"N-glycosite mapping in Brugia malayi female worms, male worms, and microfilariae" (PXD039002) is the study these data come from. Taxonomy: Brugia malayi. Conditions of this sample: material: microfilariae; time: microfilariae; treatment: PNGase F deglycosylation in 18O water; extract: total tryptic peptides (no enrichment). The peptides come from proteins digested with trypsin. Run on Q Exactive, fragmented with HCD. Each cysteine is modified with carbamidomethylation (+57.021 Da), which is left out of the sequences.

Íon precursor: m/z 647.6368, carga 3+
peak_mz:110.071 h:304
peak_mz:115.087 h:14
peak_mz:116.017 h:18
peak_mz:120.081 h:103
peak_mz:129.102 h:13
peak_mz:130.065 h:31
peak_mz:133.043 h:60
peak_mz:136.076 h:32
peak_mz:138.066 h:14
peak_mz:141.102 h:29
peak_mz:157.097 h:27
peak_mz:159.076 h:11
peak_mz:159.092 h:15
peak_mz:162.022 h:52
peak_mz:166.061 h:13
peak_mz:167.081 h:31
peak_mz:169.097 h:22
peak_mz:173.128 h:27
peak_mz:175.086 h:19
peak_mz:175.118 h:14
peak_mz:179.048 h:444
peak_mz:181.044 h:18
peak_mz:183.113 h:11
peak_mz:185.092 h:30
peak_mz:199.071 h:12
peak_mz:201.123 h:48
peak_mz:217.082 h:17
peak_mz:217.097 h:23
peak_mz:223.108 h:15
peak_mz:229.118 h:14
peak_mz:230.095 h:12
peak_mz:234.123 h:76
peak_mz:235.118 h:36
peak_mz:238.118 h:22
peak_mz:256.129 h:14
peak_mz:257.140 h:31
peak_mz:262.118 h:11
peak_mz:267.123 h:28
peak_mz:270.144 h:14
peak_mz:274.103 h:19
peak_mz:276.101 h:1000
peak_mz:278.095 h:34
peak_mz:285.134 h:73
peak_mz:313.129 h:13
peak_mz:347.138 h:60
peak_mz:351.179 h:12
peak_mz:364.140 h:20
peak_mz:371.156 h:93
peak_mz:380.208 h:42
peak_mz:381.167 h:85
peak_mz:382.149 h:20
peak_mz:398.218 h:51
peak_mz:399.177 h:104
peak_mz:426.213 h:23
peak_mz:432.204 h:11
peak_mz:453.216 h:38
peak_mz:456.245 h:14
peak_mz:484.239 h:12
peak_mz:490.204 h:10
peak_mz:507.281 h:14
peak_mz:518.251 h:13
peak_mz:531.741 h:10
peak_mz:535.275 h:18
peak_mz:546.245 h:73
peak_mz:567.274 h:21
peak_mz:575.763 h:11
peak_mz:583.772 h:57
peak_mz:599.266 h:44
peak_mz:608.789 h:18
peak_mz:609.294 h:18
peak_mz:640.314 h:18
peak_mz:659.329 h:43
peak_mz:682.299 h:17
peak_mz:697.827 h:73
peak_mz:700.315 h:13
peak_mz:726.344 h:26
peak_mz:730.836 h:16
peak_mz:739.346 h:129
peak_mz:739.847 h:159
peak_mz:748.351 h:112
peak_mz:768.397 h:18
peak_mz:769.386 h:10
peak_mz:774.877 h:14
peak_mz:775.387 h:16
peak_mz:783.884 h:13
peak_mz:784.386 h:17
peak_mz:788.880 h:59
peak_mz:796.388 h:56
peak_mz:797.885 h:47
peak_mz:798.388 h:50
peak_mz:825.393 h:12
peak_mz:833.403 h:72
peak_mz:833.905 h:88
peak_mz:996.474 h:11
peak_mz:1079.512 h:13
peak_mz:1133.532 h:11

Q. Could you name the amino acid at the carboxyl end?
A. That is cysteine (C).

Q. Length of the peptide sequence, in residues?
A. The peptide has 17 residues.

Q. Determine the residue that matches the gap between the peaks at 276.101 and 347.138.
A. Difference 71.037, in line with alanine (A) (residue mass 71.037).

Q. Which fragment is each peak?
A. 179.05 (y1) | 276.10 (y2) | 347.14 (y3) | 262.12 (b2) | 399.18 (b3) | 546.25 (b4) | 659.33 (b5) | 796.39 (b6) | 583.77 (b10(2+)) | 640.31 (b11(2+)) | 697.83 (b12(2+)) | 748.35 (b13(2+)) | 797.89 (b14(2+)) | 833.40 (b15(2+)) | 381.17 (b3-H2O) | 382.15 (b3-NH3) | 739.35 (b13-H2O(2+)) | 788.88 (b14-H2O(2+)) | 234.12 (a2) | 518.25 (a4) | 768.40 (a6) | 141.10 (int AP-CO) | 157.10 (int PS-CO) | 159.08 (int SA) | 167.08 (int PS-H2O) | 169.10 (int AP) | 173.13 (int TV-CO) | 183.11 (int TV-H2O) | 185.09 (int PS) | 199.07 (int DT-H2O) | 201.12 (int TV) | 217.08 (int DT) | 229.12 (int DL) | 235.12 (int HP) | 238.12 (int PSA-H2O) | 256.13 (int PSA) | 257.14 (int FH-CO) | 274.10 (int SAD) | 285.13 (int FH) | 371.16 (int PSAD) | 398.22 (int HFI) | 432.20 (int FHF) | 484.24 (int PSADL) | 535.28 (int HFIH) | 599.27 (int PSADLD) | 110.07 (immonium H) | 120.08 (immonium F) | 133.04 (immonium C(cam)) | 739.85 (b13-H2O(2+) M+1) | 798.39 (b14(2+) M+1) | 833.91 (b15(2+) M+1)

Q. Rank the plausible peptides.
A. NFHFIHPSADLDTVAPC - 0.99